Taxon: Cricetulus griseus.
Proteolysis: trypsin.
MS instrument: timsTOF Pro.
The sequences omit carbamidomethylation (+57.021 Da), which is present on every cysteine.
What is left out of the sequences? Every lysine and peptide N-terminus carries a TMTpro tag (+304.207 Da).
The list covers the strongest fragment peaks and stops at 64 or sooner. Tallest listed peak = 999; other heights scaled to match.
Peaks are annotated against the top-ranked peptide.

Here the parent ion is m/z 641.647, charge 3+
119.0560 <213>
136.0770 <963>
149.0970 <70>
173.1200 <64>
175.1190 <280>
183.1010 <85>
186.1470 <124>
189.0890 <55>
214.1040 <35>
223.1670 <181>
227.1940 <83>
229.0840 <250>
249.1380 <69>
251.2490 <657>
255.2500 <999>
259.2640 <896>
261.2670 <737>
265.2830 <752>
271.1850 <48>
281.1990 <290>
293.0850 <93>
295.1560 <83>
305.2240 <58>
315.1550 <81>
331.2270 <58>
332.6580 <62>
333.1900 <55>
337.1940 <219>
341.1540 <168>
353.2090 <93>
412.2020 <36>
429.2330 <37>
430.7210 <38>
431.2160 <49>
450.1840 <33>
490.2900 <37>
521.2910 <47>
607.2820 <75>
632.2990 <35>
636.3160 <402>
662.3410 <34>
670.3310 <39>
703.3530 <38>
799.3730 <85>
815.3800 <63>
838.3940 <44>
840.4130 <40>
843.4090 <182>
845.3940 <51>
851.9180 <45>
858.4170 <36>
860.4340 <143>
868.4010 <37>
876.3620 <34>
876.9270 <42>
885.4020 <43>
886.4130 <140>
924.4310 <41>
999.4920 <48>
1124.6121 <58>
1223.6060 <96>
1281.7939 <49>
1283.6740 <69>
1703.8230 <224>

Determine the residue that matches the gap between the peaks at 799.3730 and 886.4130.
Observed difference: 87.0400. Matching residue: serine (S). Residue mass: 87.0320.

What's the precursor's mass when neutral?
Evaluating 3 × (m/z − 1.00728) gives 1921.919 Da.

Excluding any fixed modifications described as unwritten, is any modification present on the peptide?
Affirmative: oxidation on M10.

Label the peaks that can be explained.
y1+ +R 175.12 | y7+ 924.43 | b2+ +SE 521.29 | b3+ +D 636.32 | b4+ +Y 799.37 | b5+ +S 886.41 | b6+ +L 999.49 | y7-CH4SO+ 860.43 | b5-H2O+ 868.40 | a5+ 858.42 | imm. Y 136.08

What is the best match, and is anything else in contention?
1) SEDYSLPAYM(ox)DRR - secure, 99%

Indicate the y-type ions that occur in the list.
y1 and y7.

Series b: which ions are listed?
b2, b3, b4, b5 and b6.

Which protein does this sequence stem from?
Cytochrome c oxidase subunit 4 (LOC100770670, G3GRW1), residues 30 to 42.